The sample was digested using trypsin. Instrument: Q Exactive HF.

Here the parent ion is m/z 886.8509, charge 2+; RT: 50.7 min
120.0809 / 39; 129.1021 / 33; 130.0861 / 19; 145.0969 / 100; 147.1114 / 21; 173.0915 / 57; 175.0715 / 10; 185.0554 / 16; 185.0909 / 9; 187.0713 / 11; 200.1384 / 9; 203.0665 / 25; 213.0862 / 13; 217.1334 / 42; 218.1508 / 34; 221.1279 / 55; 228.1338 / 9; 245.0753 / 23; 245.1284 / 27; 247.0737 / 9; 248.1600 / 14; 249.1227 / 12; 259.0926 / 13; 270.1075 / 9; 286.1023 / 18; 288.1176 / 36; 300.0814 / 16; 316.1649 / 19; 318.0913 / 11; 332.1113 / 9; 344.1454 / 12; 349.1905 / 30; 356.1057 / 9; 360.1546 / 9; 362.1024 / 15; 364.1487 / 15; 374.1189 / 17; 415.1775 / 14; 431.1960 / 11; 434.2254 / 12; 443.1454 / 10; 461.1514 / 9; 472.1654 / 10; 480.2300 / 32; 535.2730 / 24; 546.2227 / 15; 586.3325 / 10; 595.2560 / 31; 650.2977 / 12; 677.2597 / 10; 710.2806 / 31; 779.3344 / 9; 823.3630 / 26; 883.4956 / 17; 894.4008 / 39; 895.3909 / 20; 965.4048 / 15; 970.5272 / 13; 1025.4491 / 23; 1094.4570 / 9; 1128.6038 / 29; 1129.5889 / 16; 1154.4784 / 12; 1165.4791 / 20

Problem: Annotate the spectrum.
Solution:
m/z 129.10: y1-H2O
m/z 130.09: y1-NH3
m/z 145.10: a2
m/z 147.11: y1
m/z 173.09: b2
m/z 200.14: y2-H2O
m/z 218.15: y2
m/z 270.11: b3-H2O
m/z 288.12: b3
m/z 300.08: internal DSD-H2O
m/z 316.16: internal MAL
m/z 318.09: internal DSD
m/z 344.15: internal LDD
m/z 349.19: y3
m/z 356.11: internal DEE-H2O
m/z 362.10: internal DDM
m/z 374.12: internal DEE
m/z 415.18: internal ALDD
m/z 431.20: internal MALD
m/z 461.15: internal SDEE
m/z 472.17: b5-H2O
m/z 480.23: y4
m/z 595.26: y5
m/z 710.28: y6
m/z 823.36: y7
m/z 894.40: y8
m/z 1025.45: y9
m/z 1154.48: y10

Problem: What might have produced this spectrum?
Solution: {"TADSDEEMALDDMMAK": "very high"}
Probably co-isolated: TFDPFAEADEDTGETK (2+, m/z 886.88): y2 248.16, b2 249.12, b3 364.15, y4 434.23, y5 535.27, y6 650.30, y7 779.33, y9 965.40, y11 1165.48